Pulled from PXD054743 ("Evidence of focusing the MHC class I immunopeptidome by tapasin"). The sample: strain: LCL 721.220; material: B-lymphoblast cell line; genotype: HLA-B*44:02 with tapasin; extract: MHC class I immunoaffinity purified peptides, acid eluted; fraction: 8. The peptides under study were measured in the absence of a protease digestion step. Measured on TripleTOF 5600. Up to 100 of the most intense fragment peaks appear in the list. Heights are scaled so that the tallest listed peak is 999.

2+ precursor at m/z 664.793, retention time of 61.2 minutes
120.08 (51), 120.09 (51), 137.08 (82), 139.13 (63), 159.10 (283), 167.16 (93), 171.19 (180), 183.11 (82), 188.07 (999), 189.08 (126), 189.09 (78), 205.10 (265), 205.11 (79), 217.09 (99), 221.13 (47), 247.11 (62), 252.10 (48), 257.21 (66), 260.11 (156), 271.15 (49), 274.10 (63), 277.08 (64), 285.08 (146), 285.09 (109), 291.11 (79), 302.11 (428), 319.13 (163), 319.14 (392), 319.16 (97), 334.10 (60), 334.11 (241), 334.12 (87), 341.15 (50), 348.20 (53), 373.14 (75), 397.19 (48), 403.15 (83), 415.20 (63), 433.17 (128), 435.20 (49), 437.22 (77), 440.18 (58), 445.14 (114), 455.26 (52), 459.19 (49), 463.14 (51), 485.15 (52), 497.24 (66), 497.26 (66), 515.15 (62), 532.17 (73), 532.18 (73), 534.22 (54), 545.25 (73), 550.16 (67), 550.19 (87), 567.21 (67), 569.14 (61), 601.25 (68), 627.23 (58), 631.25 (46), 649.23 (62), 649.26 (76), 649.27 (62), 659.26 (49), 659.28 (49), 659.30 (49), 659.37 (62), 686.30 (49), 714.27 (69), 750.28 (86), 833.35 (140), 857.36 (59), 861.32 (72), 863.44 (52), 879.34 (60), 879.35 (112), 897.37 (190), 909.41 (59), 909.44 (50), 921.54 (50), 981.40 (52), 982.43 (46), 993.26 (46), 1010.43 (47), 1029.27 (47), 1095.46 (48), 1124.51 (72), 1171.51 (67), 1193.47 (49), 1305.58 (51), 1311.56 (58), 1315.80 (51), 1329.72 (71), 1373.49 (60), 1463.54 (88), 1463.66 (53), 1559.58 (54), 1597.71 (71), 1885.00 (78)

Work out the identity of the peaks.
imm. F (120.08); y_1 (205.10); y_2-NH3 (302.11); y_2 (319.14); internal-GEM(ox) (334.11); internal-VTF (348.20); b_4 (403.15); y_3-NH3 (415.20); b_5-H2O (532.17); b_5 (550.19); b_6-H2O (631.25); b_6 (649.26); b_7-CH4SO (686.30); b_7 (750.28); b_8-H2O (879.35); b_8 (897.37); y_7-NH3 (909.41); y_9-NH3 (1095.46); b_10 (1124.51)

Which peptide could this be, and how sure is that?
SEGEM(ox)VTFINW
P(correct): 0.99

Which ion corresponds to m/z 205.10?
m/z 205.10, ion y_1, the last residue (W), charge 1+.

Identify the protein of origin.
Bifunctional glutamate/proline--tRNA ligase (EPRS1, P07814), residues 561 to 571.

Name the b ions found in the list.
b4, b5, b6, b7, b8 and b10.